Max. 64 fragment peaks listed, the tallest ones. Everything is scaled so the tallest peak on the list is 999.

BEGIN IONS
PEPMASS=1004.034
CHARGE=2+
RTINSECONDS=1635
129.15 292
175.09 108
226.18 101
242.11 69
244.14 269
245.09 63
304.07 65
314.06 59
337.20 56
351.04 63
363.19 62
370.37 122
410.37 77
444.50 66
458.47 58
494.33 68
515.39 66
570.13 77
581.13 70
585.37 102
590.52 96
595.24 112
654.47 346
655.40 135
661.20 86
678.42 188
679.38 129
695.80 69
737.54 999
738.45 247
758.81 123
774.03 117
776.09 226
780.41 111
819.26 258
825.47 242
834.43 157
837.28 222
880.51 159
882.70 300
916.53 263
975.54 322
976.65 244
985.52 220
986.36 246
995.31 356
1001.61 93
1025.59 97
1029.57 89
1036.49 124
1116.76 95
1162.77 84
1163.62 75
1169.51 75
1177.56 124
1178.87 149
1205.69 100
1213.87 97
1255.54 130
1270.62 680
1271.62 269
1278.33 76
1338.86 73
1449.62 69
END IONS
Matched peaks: 244.14 is y2 +PK, 444.50 is y4 +SL, 737.54 is y7 +PPV, 1169.51 is y11, 585.37 is y11²⁺, 819.26 is y15²⁺, 242.11 is b2 +KL, 370.37 is b3 +K, 595.24 is b5 +PQ, 1270.62 is b11, 882.70 is b16²⁺, 129.15 is y1-H2O, 226.18 is y2-H2O, 834.43 is y8-H2O, 995.31 is precursor-H2O²⁺, 738.45 is y7 M+1, 1271.62 is b11 M+1
Sequence: KLKPQENGMEDPPVSLPK
P(correct): 90%
Other contenders: none in contention
Formula: C88H147N23O28S
Calculated mass: 2006.0507 Da
Backbone bonds with an ion: 7 of 17
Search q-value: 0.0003
Protein match: Nucleolar protein 56 (Nop56, Q9D6Z1)
Position in protein: 483-500
Species: Mus musculus
Measured neutral mass: 2006.053 Da
Residues whose order the peaks leave open: K1-L2, P4-Q5, E6-N7, G8-D11, P12-V14, S15-L16, P17-K18

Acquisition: Source organism: Mus musculus. Sample conditions: strain: TX1072 female embryonic stem cell line or derived clone; material: embryonic stem cell nuclear extract; extract: anti-FLAG immunoprecipitation, on-bead digest. Enzyme: trypsin. The fragmentation method was HCD, and the measurements were made on Orbitrap Fusion. Fragment masses are of low resolution, good to about 0.5 m/z.